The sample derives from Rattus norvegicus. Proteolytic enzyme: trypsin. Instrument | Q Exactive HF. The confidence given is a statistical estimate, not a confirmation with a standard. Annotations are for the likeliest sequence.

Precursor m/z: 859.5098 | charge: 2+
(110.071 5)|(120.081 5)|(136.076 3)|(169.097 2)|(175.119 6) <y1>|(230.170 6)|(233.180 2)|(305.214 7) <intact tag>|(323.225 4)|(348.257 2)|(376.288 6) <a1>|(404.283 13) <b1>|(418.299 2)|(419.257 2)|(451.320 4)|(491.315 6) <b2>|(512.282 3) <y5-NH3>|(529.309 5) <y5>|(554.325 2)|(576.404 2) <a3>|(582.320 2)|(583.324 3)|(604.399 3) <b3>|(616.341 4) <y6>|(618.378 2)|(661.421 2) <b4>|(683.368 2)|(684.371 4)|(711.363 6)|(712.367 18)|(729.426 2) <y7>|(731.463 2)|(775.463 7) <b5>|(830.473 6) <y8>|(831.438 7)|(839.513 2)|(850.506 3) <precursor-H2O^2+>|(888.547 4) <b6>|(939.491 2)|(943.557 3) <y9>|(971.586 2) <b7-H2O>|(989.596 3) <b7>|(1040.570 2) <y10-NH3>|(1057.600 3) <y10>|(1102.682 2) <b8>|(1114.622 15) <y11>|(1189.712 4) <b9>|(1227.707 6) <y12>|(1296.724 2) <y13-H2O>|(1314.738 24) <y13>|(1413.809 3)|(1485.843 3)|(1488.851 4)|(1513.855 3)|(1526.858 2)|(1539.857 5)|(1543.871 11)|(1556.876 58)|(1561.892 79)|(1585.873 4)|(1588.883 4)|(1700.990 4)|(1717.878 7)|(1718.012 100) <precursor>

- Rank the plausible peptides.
  [+304.2071]-VSIGNITLSPAVSR
ID confidence: 99%

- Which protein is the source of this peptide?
  F-BAR domain only protein 2 (Fcho2, D3ZYR1), residues 379 to 392.

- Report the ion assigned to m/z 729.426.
  The signal at m/z 729.426 corresponds to y7, namely the last 7 residues (LSPAVSR), charge 1+.